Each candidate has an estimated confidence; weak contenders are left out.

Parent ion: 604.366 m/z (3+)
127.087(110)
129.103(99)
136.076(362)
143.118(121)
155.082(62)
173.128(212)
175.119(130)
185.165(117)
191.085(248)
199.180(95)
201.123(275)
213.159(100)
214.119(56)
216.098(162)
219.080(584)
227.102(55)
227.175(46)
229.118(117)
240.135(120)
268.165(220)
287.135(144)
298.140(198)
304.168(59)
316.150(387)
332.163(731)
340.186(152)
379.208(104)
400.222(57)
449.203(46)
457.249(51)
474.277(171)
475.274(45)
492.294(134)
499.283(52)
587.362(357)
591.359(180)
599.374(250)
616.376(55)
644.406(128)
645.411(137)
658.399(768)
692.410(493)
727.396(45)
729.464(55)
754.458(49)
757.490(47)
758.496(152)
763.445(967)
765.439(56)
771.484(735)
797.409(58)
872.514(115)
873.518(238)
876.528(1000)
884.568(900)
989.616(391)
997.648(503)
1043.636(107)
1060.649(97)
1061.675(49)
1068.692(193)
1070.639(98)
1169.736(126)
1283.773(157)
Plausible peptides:
#1 LSDLVNTAILIALNK(cam)R (75%)
Neutral mass: 1810.076 Da
Annotated peaks:
ion	m/z
y7	884.568
y5	658.399
y6	771.484
y8	997.648
b3	316.150
y4	587.362
b2	201.123
a2	173.128
b3-18	298.140
y9	1068.692
y3	474.277
y11	1283.773
NTA internal	287.135
y1	175.119
y10	1169.736
b8-17	797.409
NTAI internal	400.222
y3-17	457.249
y6-17	754.458

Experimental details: organism=Homo sapiens. The sample: strain: HEK293T; material: cells; treatment: paclitaxel (mitotic arrest); time: mitosis; medium: DMEM with 10% fetal bovine serum; extract: anti-FLAG immunoprecipitation, in-gel digest. Digestion of the proteins employed trypsin. Instrument: Q Exactive HF; fragmentation: HCD.